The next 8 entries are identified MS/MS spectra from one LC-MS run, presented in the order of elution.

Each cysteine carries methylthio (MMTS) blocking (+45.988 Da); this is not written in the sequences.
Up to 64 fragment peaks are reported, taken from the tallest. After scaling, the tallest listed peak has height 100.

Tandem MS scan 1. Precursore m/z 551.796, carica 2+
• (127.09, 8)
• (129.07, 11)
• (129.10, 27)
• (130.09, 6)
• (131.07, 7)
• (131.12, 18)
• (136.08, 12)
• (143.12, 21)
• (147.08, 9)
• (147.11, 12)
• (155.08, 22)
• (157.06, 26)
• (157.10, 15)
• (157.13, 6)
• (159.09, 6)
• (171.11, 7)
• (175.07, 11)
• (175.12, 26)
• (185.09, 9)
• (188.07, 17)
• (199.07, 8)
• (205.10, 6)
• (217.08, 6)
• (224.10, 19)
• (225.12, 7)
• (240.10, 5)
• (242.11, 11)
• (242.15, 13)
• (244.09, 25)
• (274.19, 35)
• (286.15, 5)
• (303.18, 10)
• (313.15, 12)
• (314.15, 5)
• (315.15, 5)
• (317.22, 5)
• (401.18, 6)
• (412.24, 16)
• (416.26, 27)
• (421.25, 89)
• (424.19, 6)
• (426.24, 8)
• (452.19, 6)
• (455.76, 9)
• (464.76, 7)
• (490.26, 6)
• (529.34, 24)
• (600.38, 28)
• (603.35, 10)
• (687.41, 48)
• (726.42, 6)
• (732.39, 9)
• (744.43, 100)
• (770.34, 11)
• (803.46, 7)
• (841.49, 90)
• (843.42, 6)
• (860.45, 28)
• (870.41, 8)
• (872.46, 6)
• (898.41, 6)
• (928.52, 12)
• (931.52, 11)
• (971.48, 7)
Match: SSSPGSAILQR
Estimated confidence: 99%
Alternative assignments: none
Calculated mass: 1101.5778 Da; Explained intensity: 65%; Bonds covered: 9 of 10; From protein: BEACH domain-containing protein (AXG93_3932s1140, A0A176VHP2)
Peaks accounted for:
m/z 744.43: y7
m/z 841.49: y8
m/z 421.25: y8 2+
m/z 687.41: y6
m/z 600.38: y5
m/z 416.26: y3
m/z 157.06: b2-H2O
m/z 175.12: y1
m/z 244.09: b3-H2O
m/z 529.34: y4
m/z 155.08: int. PG
m/z 224.10: int. SPG-H2O
m/z 412.24: y8-H2O 2+
m/z 157.10: int. SP-CO
m/z 242.15: int. LQ
m/z 313.15: int. PGSA
m/z 928.52: y9
m/z 242.11: int. SPG
m/z 175.07: b2
m/z 303.18: y2
m/z 455.76: y9-H2O 2+
m/z 147.08: a2
m/z 185.09: int. SP
m/z 127.09: int. PG-CO
m/z 426.24: int. PGSAI
m/z 464.76: y9 2+
m/z 726.42: y7-H2O
m/z 286.15: y2-NH3

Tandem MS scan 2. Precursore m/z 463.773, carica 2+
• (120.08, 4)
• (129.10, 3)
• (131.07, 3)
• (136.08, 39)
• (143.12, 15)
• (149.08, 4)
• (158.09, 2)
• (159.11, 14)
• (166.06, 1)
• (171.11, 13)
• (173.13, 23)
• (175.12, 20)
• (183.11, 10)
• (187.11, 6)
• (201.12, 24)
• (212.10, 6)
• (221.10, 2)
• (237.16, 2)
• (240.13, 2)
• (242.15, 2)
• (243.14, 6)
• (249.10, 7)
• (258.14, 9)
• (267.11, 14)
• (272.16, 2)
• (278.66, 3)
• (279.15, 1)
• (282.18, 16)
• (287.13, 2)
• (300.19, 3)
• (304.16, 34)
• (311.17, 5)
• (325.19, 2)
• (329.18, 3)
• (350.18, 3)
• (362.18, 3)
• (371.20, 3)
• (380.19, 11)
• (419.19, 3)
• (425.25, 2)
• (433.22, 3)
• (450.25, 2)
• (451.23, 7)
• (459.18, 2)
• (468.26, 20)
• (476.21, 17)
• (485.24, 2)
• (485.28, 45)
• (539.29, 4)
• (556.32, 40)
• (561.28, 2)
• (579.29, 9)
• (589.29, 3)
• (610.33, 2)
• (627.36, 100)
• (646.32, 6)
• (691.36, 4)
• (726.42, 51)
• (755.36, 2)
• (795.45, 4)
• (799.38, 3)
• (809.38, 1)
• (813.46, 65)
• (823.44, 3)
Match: ISVAAPNVR
Estimated confidence: 99%
Alternative assignments: none
Calculated mass: 925.5345 Da; Explained intensity: 71%; Bonds covered: 6 of 8; From protein: DUF647 domain-containing protein (AXG93_625s1260, A0A176VFG0)
Peaks accounted for:
m/z 627.36: y6
m/z 813.46: y8
m/z 726.42: y7
m/z 485.28: y4
m/z 556.32: y5
m/z 201.12: b2
m/z 173.13: a2
m/z 175.12: y1
m/z 468.26: y4-NH3
m/z 282.18: b3-H2O
m/z 143.12: int. VA-CO
m/z 159.11: int. SV-CO
m/z 171.11: int. VA
m/z 183.11: b2-H2O
m/z 258.14: int. SVA
m/z 243.14: y4 2+
m/z 187.11: int. SV
m/z 212.10: int. PN
m/z 311.17: int. PNV
m/z 539.29: y5-NH3
m/z 795.45: y8-H2O
m/z 300.19: b3
m/z 329.18: int. SVAA
m/z 278.66: y5 2+
m/z 371.20: y3-NH3
m/z 158.09: y1-NH3
m/z 240.13: int. AAP
m/z 242.15: int. VAA
m/z 610.33: y6-NH3

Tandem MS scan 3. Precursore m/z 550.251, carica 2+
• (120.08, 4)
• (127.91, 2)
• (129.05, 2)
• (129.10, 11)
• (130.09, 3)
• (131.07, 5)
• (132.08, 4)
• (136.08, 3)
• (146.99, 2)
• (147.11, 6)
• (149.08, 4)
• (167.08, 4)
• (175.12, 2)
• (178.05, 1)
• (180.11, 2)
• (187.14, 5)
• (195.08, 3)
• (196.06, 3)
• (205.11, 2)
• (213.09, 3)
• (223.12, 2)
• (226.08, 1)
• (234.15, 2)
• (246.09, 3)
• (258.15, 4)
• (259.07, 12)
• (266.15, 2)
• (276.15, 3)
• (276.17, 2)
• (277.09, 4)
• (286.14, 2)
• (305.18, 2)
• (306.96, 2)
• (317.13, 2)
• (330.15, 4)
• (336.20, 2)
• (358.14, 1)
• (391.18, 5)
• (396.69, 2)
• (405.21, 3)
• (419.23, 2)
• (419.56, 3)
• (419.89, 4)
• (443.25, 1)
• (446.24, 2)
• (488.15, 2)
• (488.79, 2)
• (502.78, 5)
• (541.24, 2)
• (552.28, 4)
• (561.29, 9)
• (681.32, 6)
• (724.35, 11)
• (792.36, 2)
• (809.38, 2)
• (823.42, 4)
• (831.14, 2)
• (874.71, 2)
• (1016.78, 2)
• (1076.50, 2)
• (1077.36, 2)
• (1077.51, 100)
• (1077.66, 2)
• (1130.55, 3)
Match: EM[Oxidation]VYGIDEK
Estimated confidence: 99%
Alternative assignments: none
Calculated mass: 1098.4903 Da; Explained intensity: 27%; Bonds covered: 6 of 8; From protein: Uncharacterized protein (AXG93_4751s1330, A0A176VHF4)
Peaks accounted for:
m/z 259.07: b2-H2O
m/z 129.10: y1-H2O
m/z 724.35: y6
m/z 561.29: y5
m/z 147.11: y1
m/z 391.18: y3
m/z 258.15: y2-H2O
m/z 277.09: b2
m/z 823.42: y7
m/z 276.15: y2
m/z 136.08: immonium Y
m/z 130.09: y1-NH3
m/z 213.09: b2-CH4SO
m/z 286.14: int. GID
m/z 541.24: precursor-H2O 2+
m/z 358.14: b3-H2O

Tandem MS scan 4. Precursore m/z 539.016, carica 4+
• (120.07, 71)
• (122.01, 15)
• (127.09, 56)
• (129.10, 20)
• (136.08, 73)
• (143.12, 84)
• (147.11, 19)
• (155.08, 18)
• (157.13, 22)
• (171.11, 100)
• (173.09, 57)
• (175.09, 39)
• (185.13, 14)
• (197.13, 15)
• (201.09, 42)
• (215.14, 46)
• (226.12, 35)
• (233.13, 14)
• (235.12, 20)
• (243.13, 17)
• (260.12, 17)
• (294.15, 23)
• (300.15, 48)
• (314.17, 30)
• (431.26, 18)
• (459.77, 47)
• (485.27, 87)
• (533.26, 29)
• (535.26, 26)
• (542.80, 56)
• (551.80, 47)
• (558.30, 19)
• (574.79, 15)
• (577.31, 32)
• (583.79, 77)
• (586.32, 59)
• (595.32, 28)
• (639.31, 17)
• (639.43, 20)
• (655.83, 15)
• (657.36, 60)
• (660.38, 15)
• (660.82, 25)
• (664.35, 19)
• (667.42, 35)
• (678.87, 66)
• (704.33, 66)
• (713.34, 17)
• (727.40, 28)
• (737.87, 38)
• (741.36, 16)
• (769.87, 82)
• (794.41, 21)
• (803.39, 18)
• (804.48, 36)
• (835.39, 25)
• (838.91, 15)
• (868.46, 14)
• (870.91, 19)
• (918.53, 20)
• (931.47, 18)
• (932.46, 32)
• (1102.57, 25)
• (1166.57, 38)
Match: VAELAMGSVEPHGVNRPDM[Oxidation]K
Estimated confidence: 99%
Alternative assignments: none
Calculated mass: 2152.0405 Da; Explained intensity: 35%; Bonds covered: 11 of 19
Peaks accounted for:
m/z 171.11: b2
m/z 143.12: a2
m/z 769.87: y14 2+
m/z 583.79: y10 2+
m/z 300.15: b3
m/z 1166.57: y10
m/z 737.87: y14-CH4SO 2+
m/z 932.46: y8
m/z 314.17: int. AEL
m/z 535.26: y9 2+
m/z 1102.57: y10-CH4SO
m/z 835.39: y15 2+
m/z 294.15: y2
m/z 129.10: y1-H2O
m/z 870.91: y16 2+
m/z 147.11: y1
m/z 803.39: y15-CH4SO 2+
m/z 639.31: y11-H2O 2+
m/z 741.36: y13 2+
m/z 574.79: y10-H2O 2+
m/z 838.91: y16-CH4SO 2+
m/z 868.46: y8-CH4SO

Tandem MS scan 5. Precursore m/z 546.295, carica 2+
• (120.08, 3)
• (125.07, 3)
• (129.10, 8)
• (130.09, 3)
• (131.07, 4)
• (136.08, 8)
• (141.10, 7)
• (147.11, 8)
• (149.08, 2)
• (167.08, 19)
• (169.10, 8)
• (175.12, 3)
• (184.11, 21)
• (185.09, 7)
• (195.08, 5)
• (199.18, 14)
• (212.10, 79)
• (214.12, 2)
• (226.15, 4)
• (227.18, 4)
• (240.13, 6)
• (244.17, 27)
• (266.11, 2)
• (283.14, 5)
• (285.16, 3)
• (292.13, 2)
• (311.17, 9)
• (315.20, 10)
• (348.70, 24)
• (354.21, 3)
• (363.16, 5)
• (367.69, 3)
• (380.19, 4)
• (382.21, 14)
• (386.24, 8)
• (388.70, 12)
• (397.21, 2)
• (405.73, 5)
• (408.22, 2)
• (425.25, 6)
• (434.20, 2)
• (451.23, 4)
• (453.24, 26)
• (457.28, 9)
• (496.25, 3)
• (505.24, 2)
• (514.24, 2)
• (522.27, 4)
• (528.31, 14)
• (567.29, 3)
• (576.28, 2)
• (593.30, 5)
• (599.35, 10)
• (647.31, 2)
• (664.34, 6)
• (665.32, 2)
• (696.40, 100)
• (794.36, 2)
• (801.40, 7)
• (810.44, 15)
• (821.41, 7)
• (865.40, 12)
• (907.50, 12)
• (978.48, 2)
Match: [Acetyl]-AAPNPAAAAAPK
Estimated confidence: 99%
Alternative assignments: none
Calculated mass: 1090.5771 Da; Explained intensity: 77%; Bonds covered: 10 of 11; From protein: Uncharacterized protein (AXG93_1783s1210, A0A176VDJ6)
Peaks accounted for:
m/z 696.40: y8
m/z 212.10: int. PN
m/z 244.17: y2
m/z 453.24: int. PAAAAA
m/z 348.70: y8 2+
m/z 184.11: int. PN-CO
m/z 167.08: b2-H2O
m/z 810.44: y9
m/z 382.21: int. PAAAA
m/z 528.31: y6
m/z 907.50: y10
m/z 599.35: y7
m/z 315.20: y3
m/z 457.28: y5
m/z 311.17: int. PAAA
m/z 386.24: y4
m/z 129.10: y1-H2O
m/z 147.11: y1
m/z 169.10: int. AP
m/z 141.10: int. AP-CO
m/z 185.09: b2
m/z 240.13: int. PAA
m/z 283.14: int. APN
m/z 405.73: y9 2+
m/z 226.15: y2-H2O
m/z 522.27: int. PNPAAA
m/z 380.19: int. APNP
m/z 451.23: int. PNPAA
m/z 130.09: y1-NH3
m/z 285.16: int. AAAA
m/z 397.21: y9-NH3 2+
m/z 214.12: int. AAA

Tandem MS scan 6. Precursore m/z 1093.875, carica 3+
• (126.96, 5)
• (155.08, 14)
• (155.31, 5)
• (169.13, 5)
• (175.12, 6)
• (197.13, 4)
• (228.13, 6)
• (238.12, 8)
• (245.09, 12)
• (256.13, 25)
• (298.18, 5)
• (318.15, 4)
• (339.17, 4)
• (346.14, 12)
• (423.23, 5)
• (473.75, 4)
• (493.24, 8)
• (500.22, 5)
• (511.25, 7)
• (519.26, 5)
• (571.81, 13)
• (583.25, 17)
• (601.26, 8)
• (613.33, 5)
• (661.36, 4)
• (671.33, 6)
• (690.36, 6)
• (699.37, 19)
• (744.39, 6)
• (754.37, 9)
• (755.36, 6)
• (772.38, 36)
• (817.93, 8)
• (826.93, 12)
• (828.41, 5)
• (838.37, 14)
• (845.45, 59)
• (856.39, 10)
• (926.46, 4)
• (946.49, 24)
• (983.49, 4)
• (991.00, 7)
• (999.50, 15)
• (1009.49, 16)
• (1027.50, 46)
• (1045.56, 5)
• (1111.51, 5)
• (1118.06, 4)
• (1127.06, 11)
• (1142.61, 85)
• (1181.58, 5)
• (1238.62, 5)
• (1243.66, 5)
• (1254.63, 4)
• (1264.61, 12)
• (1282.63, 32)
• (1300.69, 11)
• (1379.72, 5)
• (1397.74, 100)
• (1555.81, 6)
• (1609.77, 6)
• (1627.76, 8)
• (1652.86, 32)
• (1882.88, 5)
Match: KVEGQETPGTPGTPM[Oxidation]TPGTPGTPVTPSTGQSLR
Estimated confidence: 99%
Alternative assignments: none
Calculated mass: 3278.6089 Da; Explained intensity: 87%; Bonds covered: 17 of 32
Peaks accounted for:
m/z 1397.74: y14
m/z 1142.61: y11
m/z 845.45: y8
m/z 1027.50: b10
m/z 772.38: b7
m/z 1282.63: b13
m/z 1652.86: y17
m/z 256.13: int. TPG
m/z 946.49: y9
m/z 699.37: y14 2+
m/z 1009.49: b10-H2O
m/z 999.50: y20 2+
m/z 155.08: int. PG
m/z 571.81: y11 2+
m/z 1264.61: b13-H2O
m/z 346.14: int. TPM[Oxidation]
m/z 826.93: y17 2+
m/z 245.09: int. PM[Oxidation]
m/z 1300.69: y13
m/z 1127.06: y23 2+
m/z 754.37: b7-H2O
m/z 238.12: int. TPG-H2O
m/z 1627.76: b16
m/z 817.93: y17-H2O 2+
m/z 601.26: int. PGTPM[Oxidation]T
m/z 511.25: int. PGTPGT
m/z 671.33: b6
m/z 744.39: a7
m/z 1555.81: y16
m/z 755.36: b7-NH3
m/z 175.12: y1
m/z 690.36: y14-H2O 2+
m/z 1045.56: y10
m/z 423.23: y8 2+
m/z 298.18: int. TPV
m/z 1379.72: y14-H2O
m/z 1882.88: b19
m/z 500.22: int. PGTPM[Oxidation]
m/z 169.13: int. PV-CO
m/z 1243.66: y12
m/z 613.33: y12-H2O 2+
m/z 1181.58: b12
m/z 1254.63: y26 2+
m/z 926.46: b9
m/z 473.75: y9 2+
m/z 1118.06: y23-H2O 2+
m/z 197.13: int. PV
m/z 661.36: y6

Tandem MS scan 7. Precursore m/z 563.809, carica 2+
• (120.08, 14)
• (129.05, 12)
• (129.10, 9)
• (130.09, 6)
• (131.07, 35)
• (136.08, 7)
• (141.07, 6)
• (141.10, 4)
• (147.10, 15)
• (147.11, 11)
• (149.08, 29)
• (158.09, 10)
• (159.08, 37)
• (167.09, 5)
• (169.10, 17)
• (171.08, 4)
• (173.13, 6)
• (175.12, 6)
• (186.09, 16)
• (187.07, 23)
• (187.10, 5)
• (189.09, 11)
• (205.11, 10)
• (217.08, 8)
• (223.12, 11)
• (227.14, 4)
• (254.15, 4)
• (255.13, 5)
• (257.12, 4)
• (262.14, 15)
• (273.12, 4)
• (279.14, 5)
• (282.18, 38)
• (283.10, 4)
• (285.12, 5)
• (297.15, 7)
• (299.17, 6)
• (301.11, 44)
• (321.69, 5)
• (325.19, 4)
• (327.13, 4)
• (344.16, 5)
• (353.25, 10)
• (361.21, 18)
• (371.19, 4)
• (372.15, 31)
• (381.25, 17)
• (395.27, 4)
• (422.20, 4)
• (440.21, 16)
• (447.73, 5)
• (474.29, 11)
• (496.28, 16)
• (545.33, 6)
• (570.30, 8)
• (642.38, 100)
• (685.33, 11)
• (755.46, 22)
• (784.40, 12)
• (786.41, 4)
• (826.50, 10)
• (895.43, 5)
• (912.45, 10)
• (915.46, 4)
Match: DANALPALVDK
Estimated confidence: 99%
Alternative assignments: none
Calculated mass: 1125.6030 Da; Explained intensity: 61%; Bonds covered: 9 of 10
Peaks accounted for:
m/z 642.38: y6
m/z 301.11: b3
m/z 282.18: int. ALP
m/z 159.08: a2
m/z 372.15: b4
m/z 187.07: b2
m/z 755.46: y7
m/z 361.21: y3
m/z 169.10: int. PA
m/z 381.25: int. PALV
m/z 496.28: int. PALVD
m/z 186.09: int. AN
m/z 262.14: y2
m/z 147.11: y1
m/z 474.29: y4
m/z 826.50: y8
m/z 158.09: int. AN-CO
m/z 129.10: y1-H2O
m/z 299.17: int. NAL
m/z 545.33: y5
m/z 130.09: y1-NH3
m/z 344.16: a4
m/z 321.69: y6 2+
m/z 283.10: b3-H2O
m/z 395.27: int. LPAL
m/z 141.10: int. PA-CO
m/z 257.12: int. ANA
m/z 273.12: a3
Probably mixed in: SEQVDTFFR, 2+, precursor 564.77. Ions: y1 175.12, b2 217.08, y4 570.30, y5 685.33, y6 784.40, y7 912.45

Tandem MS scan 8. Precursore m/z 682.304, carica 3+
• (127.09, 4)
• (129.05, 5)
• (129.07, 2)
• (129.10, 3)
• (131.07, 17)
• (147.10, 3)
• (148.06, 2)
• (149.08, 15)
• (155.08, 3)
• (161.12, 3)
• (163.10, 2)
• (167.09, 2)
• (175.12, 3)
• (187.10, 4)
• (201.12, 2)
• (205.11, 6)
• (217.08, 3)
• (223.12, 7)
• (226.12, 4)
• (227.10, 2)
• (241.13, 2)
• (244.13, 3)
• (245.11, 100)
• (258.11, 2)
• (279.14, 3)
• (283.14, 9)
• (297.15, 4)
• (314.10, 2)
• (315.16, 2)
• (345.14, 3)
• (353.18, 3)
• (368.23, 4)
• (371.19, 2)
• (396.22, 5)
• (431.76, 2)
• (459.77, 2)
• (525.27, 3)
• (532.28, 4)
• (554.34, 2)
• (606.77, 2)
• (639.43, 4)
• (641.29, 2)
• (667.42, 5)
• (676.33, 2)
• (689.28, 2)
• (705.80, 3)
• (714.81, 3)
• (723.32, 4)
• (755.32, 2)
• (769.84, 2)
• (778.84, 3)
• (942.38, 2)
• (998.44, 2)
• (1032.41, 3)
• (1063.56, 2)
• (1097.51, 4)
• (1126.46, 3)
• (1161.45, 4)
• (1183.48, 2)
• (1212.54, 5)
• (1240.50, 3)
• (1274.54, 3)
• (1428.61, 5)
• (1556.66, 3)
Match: GPQIEDDKDVDSEQMIPE
Estimated confidence: 99%
Alternative assignments: none
Calculated mass: 2043.8943 Da; Explained intensity: 58%; Bonds covered: 12 of 17
Peaks accounted for:
m/z 245.11: y2
m/z 283.14: b3
m/z 1428.61: b13
m/z 1212.54: b11
m/z 396.22: b4
m/z 368.23: a4
m/z 1097.51: b10
m/z 127.09: a2
m/z 226.12: int. PQ
m/z 155.08: b2
m/z 714.81: b13 2+
m/z 244.13: int. DK
m/z 217.08: int. SE
m/z 778.84: b14 2+
m/z 705.80: b13-H2O 2+
m/z 1556.66: b14
m/z 345.14: int. SEQ
m/z 525.27: b5
m/z 353.18: int. QIE-H2O
m/z 148.06: y1
m/z 371.19: int. QIE
m/z 755.32: b7
m/z 258.11: int. EQ
m/z 998.44: b9
m/z 641.29: b12-H2O 2+
m/z 769.84: b14-H2O 2+
m/z 227.10: y2-H2O
m/z 606.77: b11 2+
Probably mixed in: RVLGQLHGGPSSCSATGTNR, 3+, precursor 682.00. Ions: y1 175.12, b5 554.34, b6 667.42, y9 942.38, y11 1126.46, y12 1183.48, y13 1240.50

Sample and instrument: The sample was sourced from Marchantia polymorpha. Enzyme: trypsin. Fragmentation by HCD; spectra measured on Orbitrap Exploris 480.